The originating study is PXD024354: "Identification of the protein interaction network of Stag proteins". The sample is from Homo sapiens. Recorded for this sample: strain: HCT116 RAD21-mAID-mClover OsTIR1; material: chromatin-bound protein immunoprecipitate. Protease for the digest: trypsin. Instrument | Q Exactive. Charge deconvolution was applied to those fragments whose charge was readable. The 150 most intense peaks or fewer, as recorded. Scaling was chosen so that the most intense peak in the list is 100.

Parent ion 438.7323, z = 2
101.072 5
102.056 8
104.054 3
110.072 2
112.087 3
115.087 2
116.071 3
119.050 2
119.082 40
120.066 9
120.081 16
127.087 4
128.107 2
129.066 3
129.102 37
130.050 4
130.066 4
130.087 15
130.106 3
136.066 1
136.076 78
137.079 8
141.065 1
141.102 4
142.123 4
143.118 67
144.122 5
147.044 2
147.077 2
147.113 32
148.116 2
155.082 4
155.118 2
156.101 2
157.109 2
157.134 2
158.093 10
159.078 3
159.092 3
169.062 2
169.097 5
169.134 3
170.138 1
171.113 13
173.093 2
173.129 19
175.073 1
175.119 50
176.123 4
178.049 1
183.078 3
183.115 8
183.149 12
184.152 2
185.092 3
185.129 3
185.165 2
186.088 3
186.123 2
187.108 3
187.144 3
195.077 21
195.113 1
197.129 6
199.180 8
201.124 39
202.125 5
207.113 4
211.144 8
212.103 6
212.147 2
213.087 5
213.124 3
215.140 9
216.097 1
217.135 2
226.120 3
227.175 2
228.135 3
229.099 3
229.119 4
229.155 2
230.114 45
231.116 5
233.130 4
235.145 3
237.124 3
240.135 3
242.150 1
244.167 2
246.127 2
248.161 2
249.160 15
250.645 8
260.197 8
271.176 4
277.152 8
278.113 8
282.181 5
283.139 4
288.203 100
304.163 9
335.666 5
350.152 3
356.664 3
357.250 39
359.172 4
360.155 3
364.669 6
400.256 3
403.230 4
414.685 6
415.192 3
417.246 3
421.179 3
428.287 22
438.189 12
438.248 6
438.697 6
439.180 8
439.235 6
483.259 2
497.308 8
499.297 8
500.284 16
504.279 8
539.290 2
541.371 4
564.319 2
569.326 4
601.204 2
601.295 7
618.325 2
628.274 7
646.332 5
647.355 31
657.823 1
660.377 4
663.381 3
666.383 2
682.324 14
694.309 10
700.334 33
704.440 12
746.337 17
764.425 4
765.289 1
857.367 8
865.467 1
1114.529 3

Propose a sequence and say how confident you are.
TQFPDLR
How sure: 98%

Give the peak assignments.
288.203 -> y_2, 175.119 -> y_1, 230.114 -> b_2, 647.355 -> y_5, 120.081 -> immonium F, 500.284 -> y_4, 158.093 -> y_1-NH3, 250.645 -> y_4++, 212.103 -> b_2-H2O, 213.087 -> b_2-NH3, 101.072 -> immonium Q, 231.116 -> b_2 M+1, 403.230 -> y_3, 271.176 -> y_2-NH3, 176.123 -> y_1 M+1, 359.172 -> b_3-H2O, 360.155 -> b_3-NH3, 112.087 -> immonium R-NH3, 483.259 -> y_4-NH3, 157.109 -> y_1-H2O

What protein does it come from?
Helicase SRCAP (SRCAP, Q6ZRS2), residues 2030 to 2036.